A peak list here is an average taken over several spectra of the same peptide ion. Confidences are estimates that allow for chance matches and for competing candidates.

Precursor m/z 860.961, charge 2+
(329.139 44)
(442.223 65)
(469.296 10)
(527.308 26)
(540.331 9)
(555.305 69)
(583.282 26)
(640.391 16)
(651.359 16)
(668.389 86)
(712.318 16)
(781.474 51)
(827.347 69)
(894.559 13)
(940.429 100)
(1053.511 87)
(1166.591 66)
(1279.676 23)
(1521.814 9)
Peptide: AQELLLILDEYWSK [very high]
Chemical formula: C81H125N17O24; Bond coverage: 9 of 13; Order not fixed by the main ion series: A1-Q2, Y11-K14
What each peak is: 583.282 (y4); 712.318 (y5); 827.347 (y6); 940.429 (y7); 1053.511 (y8); 1166.591 (y9); 1279.676 (y10); 1521.814 (y12); 329.139 (b3); 442.223 (b4); 555.305 (b5); 668.389 (b6); 781.474 (b7); 894.559 (b8); 651.359 (b6-NH3); 527.308 (a5); 640.391 (a6); 469.296 (int ELLL)

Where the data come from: Origin (species): Zea mays. Fragmentation by CID.